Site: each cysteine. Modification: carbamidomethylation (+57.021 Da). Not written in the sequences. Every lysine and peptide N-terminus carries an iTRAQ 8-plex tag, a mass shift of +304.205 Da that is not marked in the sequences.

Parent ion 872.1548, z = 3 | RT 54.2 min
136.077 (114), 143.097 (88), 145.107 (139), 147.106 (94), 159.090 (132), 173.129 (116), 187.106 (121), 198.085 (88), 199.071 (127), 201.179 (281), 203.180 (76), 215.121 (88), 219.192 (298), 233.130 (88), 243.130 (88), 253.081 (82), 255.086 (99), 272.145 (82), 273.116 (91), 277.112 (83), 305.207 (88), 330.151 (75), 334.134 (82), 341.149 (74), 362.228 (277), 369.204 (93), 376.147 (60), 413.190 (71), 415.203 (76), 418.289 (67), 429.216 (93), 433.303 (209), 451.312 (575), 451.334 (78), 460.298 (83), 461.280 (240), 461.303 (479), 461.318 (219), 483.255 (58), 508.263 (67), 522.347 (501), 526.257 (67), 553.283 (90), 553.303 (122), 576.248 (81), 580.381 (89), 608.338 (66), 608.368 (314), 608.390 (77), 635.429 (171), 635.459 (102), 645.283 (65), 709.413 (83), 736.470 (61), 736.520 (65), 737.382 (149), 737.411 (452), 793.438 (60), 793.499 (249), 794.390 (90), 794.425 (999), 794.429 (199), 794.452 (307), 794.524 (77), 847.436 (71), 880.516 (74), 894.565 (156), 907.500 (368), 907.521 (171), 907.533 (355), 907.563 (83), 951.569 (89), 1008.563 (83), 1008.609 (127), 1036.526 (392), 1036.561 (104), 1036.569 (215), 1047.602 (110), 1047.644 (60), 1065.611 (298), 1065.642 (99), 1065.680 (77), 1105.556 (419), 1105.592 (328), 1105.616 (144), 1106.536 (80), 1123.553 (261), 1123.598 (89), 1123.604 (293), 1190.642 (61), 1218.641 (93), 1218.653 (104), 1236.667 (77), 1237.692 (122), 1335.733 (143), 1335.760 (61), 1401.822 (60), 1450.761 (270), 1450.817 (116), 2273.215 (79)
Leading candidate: GVFEGLESLVDVGGGTGTLAK [secure]
Modifications: only the fixed ones
Calculated mass: 2613.4475 Da
Precursor mass error: -1.9 ppm
Share of listed intensity explained: 38%
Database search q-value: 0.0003
Measured neutral mass: 2613.443 Da
Residues the ladder does not order: none
Fragment ions:
273.116	internal GGGT
362.228	b1
433.303	a2
451.312	y1
461.303	b2
522.347	y2
580.381	a3
608.368	b3
635.429	y3
709.413	a4
736.470	y4
737.411	b4
793.499	y5
794.429	b5
894.565	y6
907.521	b6
951.569	y7
1008.563	a7
1008.609	y8
1036.561	b7
1047.602	y9-H2O
1065.611	y9
1105.592	b8-H2O
1123.598	b8
1218.653	b9-H2O
1236.667	b9
1335.733	b10
1450.761	b11

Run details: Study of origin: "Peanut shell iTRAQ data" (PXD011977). Derived from Arachis hypogaea. Sample details: run type: fraction series; material: shell; extract: high-pH reversed-phase peptide fraction; itraq channels: mixed treatment conditions. Enzyme: trypsin. The data come from TripleTOF 5600.